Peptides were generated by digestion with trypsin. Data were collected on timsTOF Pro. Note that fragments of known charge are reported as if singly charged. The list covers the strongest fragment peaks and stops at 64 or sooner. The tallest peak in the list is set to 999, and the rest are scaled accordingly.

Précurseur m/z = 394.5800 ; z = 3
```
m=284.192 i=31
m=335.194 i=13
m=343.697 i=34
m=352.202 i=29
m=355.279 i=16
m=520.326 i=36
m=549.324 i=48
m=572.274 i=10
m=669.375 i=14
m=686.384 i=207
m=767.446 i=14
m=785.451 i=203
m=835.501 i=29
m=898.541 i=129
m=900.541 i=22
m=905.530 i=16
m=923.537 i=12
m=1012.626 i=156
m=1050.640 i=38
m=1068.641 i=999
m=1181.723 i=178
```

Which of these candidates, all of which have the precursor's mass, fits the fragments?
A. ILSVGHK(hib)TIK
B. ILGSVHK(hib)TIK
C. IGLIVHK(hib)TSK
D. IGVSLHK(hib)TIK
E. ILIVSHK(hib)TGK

Answer: C (IGLIVHK(hib)TSK). Series b and y, matched ions: 1 for A, 3 for B, 8 for C, 1 for D and 1 for E.

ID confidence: probable, 90%
What each peak is: 284.192 b3, 335.194 y3, 343.697 y5++, 549.324 y4, 686.384 y5, 767.446 y6-H2O, 785.451 y6, 898.541 y7, 1050.640 y9-H2O, 1068.641 y9, 1181.723 prec